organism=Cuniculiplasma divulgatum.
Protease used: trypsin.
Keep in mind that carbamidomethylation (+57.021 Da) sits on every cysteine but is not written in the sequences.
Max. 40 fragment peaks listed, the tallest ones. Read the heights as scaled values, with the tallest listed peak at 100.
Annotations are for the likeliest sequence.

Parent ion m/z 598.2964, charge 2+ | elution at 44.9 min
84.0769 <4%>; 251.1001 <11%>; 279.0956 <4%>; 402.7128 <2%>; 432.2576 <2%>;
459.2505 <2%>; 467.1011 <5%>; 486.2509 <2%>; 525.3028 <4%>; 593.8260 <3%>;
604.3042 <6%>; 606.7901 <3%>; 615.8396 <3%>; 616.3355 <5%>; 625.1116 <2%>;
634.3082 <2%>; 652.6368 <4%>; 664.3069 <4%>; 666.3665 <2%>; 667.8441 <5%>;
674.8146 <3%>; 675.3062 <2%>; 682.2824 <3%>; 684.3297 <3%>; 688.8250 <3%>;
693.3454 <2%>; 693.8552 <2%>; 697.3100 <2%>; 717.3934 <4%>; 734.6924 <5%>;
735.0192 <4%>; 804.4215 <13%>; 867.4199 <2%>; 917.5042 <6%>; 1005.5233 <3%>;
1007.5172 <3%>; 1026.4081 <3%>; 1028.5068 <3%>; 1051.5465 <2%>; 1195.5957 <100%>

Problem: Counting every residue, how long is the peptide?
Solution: Its length is 10 residues.

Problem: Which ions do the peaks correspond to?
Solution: 1195.60 -> p | 804.42 -> y7 | 251.10 -> a2 | 604.30 -> y5 | 917.50 -> y8 | 279.10 -> b2 | 717.39 -> y6 | 459.25 -> y8++ | 432.26 -> y3 | 402.71 -> y7++

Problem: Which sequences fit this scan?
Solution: DYLSLGDKER [good]

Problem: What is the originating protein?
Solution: Small ribosomal subunit protein eS4 (rps4e, A0A1N5VXM9), residues 46 to 55.

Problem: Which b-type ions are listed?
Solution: b2.

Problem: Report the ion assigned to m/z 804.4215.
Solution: The ion y7 gives the peak at m/z 804.4215; it corresponds to the last 7 residues (SLGDKER), charge 1+.

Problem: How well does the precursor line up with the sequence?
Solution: The theoretical m/z is 598.3013, which gives an error of -8.2 ppm.